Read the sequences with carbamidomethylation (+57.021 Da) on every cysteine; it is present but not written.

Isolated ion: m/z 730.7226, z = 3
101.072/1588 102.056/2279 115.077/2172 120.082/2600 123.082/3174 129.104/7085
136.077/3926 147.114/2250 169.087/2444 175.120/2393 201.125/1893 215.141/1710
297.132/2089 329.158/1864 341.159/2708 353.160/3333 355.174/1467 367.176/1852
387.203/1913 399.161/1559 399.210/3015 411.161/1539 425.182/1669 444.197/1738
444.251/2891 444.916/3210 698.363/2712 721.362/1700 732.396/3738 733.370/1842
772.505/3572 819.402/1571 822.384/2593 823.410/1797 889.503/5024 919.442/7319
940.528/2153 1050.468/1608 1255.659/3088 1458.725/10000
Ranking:
- RVTFEADENENITVVKGIR (confidence 60%)
- something unlisted (confidence 40%)
Observed mass: 2189.146 Da
Ion assignments:
102.056	Imm-E
120.082	Imm-F
175.120	y1
772.505	y7
819.402	b7

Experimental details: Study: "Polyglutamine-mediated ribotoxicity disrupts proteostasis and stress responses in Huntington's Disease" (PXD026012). The study's record names Homo sapiens and Mus musculus. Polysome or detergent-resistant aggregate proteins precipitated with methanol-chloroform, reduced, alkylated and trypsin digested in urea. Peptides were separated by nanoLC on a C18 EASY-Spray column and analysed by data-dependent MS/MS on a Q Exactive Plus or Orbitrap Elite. Sample details: method: HCD, Orbitrap MS/MS peak list (MaxQuant). The peptides come from proteins digested with trypsin. These are deconvoluted peaks, so an ion of higher charge, the precursor included, can appear at its 1+ m/z.